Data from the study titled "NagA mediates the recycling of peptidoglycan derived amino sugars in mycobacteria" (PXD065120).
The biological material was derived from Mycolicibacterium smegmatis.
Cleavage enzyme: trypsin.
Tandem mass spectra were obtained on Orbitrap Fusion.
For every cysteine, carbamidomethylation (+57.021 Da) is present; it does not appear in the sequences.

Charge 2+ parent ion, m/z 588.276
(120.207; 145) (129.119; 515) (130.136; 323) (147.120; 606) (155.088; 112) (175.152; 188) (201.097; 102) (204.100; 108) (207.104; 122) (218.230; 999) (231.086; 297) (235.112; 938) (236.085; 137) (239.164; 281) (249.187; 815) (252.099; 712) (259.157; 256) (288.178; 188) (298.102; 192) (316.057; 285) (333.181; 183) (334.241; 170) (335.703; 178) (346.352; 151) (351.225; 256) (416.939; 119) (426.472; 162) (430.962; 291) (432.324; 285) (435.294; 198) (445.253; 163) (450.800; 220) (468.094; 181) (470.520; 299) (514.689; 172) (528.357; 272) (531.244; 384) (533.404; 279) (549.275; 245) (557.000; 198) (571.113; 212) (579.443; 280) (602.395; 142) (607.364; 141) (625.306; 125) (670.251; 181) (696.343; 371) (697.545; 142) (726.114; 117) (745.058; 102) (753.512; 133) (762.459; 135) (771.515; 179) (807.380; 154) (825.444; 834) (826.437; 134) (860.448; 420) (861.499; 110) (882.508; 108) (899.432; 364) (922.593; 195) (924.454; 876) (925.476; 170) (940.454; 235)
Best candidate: NHVESFESAR
Reliability: high
Could also be: none
Calculated mass: 1174.5367 Da; Matched intensity: 15%; Protein match: Glycolate oxidase (MSMEG_0595, A0QQ18); Protein positions: 61-70; Taxon: Mycolicibacterium smegmatis; Observed mass: 1174.537 Da
Fragment ions: 252.099: b_2, 333.181: y_3, 531.244: y_9++, 696.343: y_6, 807.380: y_7-H2O, 924.454: y_8